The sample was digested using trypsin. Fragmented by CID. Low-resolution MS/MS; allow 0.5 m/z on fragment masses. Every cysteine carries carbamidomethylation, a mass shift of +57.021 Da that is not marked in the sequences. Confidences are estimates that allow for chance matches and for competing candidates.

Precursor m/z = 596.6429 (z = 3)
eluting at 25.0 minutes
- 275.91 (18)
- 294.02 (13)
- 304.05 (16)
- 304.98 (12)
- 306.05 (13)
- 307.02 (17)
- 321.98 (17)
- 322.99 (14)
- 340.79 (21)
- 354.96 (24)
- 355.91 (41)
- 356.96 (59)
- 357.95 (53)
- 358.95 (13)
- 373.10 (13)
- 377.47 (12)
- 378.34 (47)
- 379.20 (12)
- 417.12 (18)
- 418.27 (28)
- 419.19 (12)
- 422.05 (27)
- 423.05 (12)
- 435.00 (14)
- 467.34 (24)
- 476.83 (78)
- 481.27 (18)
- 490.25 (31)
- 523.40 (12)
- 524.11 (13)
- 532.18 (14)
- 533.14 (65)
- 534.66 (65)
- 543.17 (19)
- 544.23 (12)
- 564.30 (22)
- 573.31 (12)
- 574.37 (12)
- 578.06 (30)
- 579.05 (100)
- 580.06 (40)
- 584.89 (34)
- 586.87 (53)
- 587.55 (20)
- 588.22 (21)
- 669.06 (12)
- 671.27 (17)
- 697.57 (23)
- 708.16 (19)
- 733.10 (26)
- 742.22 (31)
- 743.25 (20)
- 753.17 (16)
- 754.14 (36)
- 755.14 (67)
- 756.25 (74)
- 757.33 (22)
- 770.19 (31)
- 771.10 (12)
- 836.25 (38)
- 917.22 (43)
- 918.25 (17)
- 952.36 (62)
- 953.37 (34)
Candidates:
  GQHAAEIQPLAQSHATK as its M+1 isotope - weak
  GQ(+0.98)HAAEIQPLAQSHATK - very weak
  GQHAAEIQ(+0.98)PLAQSHATK - very weak
Fragment ions (first sequence):
418.27: b8^2
476.83: y9^2
523.40: b10^2
534.66: y15^3
543.17: y5
671.27: y6
697.57: y13^2
733.10: y14^2
742.22: y7
770.19: b15^2
952.36: y9
953.37: y9+i